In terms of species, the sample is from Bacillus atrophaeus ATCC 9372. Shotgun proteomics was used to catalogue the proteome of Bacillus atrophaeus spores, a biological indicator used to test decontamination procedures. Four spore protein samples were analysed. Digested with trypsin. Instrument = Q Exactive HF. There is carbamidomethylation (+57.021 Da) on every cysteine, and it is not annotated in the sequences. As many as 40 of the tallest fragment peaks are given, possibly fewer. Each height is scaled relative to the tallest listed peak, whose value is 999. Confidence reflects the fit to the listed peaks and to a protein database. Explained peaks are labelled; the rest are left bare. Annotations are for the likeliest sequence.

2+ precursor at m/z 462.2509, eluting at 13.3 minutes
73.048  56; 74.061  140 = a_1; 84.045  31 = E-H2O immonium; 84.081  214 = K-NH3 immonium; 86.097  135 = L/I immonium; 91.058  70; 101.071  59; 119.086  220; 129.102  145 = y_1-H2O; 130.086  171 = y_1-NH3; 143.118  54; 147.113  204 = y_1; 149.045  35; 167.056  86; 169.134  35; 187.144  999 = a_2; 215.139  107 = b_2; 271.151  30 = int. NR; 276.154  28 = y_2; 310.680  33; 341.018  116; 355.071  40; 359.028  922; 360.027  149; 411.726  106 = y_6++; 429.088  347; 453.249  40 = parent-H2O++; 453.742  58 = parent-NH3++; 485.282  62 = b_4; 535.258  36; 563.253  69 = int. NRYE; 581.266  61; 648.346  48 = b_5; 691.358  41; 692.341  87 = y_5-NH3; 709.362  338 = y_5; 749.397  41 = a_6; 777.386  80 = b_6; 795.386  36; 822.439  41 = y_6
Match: TLNRYEK, 0.99
Modified residues: none
Formula: C40H66N12O13
Precursor error: +0.0 ppm
Explained intensity: 57%
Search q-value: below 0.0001
Protein: Protein translocase subunit SecA (secA, A0ABM5M1H7)
Protein's organism: Bacillus atrophaeus
Residues the ladder does not order: N3-R4